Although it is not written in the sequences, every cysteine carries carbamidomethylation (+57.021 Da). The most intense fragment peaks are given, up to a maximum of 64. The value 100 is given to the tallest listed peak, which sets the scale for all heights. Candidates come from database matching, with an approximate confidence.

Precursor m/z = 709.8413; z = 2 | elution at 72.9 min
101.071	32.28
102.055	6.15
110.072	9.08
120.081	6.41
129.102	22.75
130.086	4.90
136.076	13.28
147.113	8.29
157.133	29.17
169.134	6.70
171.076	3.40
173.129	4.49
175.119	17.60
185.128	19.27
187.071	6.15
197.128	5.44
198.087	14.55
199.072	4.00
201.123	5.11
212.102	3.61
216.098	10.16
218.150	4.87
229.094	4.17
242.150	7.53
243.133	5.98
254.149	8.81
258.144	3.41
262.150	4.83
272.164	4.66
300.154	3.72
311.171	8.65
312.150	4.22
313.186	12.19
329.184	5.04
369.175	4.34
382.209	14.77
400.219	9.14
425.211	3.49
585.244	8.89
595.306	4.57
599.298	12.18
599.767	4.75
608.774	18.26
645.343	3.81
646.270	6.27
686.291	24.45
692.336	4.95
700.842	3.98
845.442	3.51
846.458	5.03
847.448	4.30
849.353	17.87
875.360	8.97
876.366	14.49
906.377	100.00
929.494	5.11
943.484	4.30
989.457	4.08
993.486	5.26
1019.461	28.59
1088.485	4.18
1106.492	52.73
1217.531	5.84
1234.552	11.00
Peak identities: {"175.119": "y1 +R", "262.150": "y2 +S", "425.211": "y3 +Y", "585.244": "y4 +C", "686.291": "y5 +T", "849.353": "y6 +Y", "906.377": "y7 +G", "1019.461": "y8 +L", "1106.492": "y9 +S", "1234.552": "y10 +Q", "185.128": "b2 +AL", "313.186": "b3 +Q", "400.219": "b4 +S", "1088.485": "y9-H2O", "1217.531": "y10-NH3", "608.774": "y10-H2O++", "382.209": "b4-H2O", "157.133": "a2", "173.129": "internal SL-CO", "198.087": "internal QS-H2O", "201.123": "internal SL", "216.098": "internal QS", "242.150": "internal LQ", "258.144": "internal SLG", "311.171": "internal LQS-H2O", "329.184": "internal LQS", "101.071": "immonium Q", "136.076": "immonium Y"}
Hits:
#1 ALQSLGYTCYSR (high)
Modifications: only the fixed ones
Calculated mass: 1417.6660 Da
Mass error: +1.4 ppm
Explained intensity: 69%
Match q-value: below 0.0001
Source protein: Adenylate cyclase type 4 (Adcy4, Q91WF3)
Protein positions: 1037-1048
Residues whose order the peaks leave open: A1-L2

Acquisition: Sample source (organism): Mus musculus. Label-free quantitative proteomics of integral membrane fractions from brain and other organs of adult wild-type mice, used to compare the abundance of calcium transport systems (PMCA, NCX, SERCA) across tissues. There is one run per tissue. Recorded for this sample: genotype: wild type; material: lung; extract: integral membrane fraction (carbonate-extracted); time: adult. Proteins were proteolysed with trypsin.